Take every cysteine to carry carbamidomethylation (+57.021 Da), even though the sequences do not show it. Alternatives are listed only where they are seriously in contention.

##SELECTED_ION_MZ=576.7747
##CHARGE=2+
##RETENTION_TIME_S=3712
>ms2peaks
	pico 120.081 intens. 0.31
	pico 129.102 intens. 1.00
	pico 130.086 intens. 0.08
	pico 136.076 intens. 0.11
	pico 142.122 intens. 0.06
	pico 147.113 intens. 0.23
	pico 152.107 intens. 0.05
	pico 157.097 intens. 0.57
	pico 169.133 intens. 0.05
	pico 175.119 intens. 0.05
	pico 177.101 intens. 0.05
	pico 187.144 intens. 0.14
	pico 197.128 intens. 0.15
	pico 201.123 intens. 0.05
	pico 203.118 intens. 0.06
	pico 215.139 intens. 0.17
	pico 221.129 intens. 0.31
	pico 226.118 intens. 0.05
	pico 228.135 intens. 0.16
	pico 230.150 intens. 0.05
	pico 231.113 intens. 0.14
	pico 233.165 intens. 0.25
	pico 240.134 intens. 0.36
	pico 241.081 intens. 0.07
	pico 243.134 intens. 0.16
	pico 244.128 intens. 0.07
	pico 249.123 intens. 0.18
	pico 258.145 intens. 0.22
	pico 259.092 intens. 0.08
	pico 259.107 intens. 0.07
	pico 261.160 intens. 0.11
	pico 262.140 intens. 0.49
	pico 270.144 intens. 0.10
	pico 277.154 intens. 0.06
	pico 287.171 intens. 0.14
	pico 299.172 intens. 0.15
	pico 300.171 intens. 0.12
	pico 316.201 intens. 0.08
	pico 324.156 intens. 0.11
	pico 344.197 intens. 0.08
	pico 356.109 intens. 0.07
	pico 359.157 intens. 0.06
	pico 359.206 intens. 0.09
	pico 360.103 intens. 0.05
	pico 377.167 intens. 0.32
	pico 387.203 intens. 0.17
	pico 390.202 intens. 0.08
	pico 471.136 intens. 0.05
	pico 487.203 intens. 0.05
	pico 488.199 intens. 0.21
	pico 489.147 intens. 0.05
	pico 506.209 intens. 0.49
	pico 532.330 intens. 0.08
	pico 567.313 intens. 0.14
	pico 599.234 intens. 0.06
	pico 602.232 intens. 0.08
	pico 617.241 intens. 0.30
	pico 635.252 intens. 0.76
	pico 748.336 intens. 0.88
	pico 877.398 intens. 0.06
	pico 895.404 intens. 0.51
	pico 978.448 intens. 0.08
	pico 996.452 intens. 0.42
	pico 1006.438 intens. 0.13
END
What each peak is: 129.102 (a1) | 748.336 (y6) | 635.252 (y5) | 157.097 (b1) | 895.404 (y7) | 506.209 (y4) | 262.140 (y2) | 996.452 (y8) | 240.134 (b2-H2O) | 377.167 (y3) | 221.129 (int TF-CO) | 120.081 (Imm-F) | 617.241 (y5-H2O) | 233.165 (int FL-CO) | 147.113 (y1) | 258.145 (b2) | 488.199 (y4-H2O) | 249.123 (int TF) | 215.139 (int LE-CO) | 387.203 (b3-H2O) | 243.134 (int LE) | 231.113 (int TF-H2O) | 1006.438 (b8) | 261.160 (int FL) | 130.086 (y1-NH3) | 259.092 (int EE) | 390.202 (int FLE) | 978.448 (y8-H2O) | 241.081 (int EE-H2O) | 244.128 (y2-H2O) | 359.157 (y3-H2O) | 877.398 (y7-H2O) | 230.150 (a2) | 489.147 (int EEDD) | 487.203 (int LEED) | 360.103 (int EDD)
Potential peptides: {"(carb)-LTFLEEDDK": "high, 99%"}
Formula: C50H77N11O20 | Bond coverage: 8 of 8 | Source protein: Dipeptidyl peptidase 3 (DPP3, Q9NY33) | Organism: Homo sapiens | Observed mass: 1151.535 Da

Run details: Origin (species): Homo sapiens. Cleavage enzyme: trypsin. Fragmentation was carried out by HCD.